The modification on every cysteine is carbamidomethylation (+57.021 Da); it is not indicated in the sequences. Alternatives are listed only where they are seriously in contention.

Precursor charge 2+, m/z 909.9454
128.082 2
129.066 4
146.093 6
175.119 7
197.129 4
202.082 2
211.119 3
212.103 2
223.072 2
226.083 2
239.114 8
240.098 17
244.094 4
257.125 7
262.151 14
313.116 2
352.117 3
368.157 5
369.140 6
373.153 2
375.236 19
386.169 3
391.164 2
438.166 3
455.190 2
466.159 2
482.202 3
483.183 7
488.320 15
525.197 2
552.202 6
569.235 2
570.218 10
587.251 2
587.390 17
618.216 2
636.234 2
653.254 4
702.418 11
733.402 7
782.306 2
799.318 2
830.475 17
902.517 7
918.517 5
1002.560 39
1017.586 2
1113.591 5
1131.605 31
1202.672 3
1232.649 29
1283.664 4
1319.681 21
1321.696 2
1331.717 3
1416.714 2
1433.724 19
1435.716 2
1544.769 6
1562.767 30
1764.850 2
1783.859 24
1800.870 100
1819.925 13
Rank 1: QQENSTETAQDVILSR
Certainty: confident, 99%
Modified residues: none; Calculated mass: 1817.8755 Da; Explained intensity: 60%; Bond coverage: 13 of 15; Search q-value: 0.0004; From protein: SEC-C domain-containing protein (HWQ14_16325, A0A7H8UI14); Measured neutral mass: 1817.876 Da; Stretches of unproven order: T8-A9
Interpreted peaks:
128.082 2 ?
129.066 4 ?
146.093 6 ?
175.119 7 y1
197.129 4 ?
202.082 2 internal NS
211.119 3 ?
212.103 2 ?
223.072 2 ?
226.083 2 internal EN-H2O
239.114 8 b2-H2O
240.098 17 b2-NH3
244.094 4 internal EN
257.125 7 b2
262.151 14 y2
313.116 2 ?
352.117 3 ?
368.157 5 b3-H2O
369.140 6 b3-NH3
373.153 2 ?
375.236 19 y3
386.169 3 b3
391.164 2 ?
438.166 3 ?
455.190 2 ?
466.159 2 ?
482.202 3 b4-H2O
483.183 7 b4-NH3
488.320 15 y4
525.197 2 ?
552.202 6 ?
569.235 2 b5-H2O
570.218 10 b5-NH3
587.251 2 ?
587.390 17 y5
618.216 2 ?
636.234 2 ?
653.254 4 ?
702.418 11 y6
733.402 7 ?
782.306 2 ?
799.318 2 b7-H2O
830.475 17 y7
902.517 7 ?
918.517 5 ?
1002.560 39 y9
1017.586 2 ?
1113.591 5 y10-H2O
1131.605 31 y10
1202.672 3 ?
1232.649 29 y11
1283.664 4 ?
1319.681 21 y12
1321.696 2 ?
1331.717 3 ?
1416.714 2 ?
1433.724 19 y13
1435.716 2 ?
1544.769 6 y14-H2O
1562.767 30 y14
1764.850 2 ?
1783.859 24 ?
1800.870 100 ?
1819.925 13 ?

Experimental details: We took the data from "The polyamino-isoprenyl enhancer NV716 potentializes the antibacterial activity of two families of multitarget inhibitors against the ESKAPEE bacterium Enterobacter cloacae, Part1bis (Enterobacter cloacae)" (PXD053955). Sample from Enterobacter cloacae. Digestion: trypsin. MS instrument: Q Exactive Plus. Note that fragments of known charge are reported as if singly charged.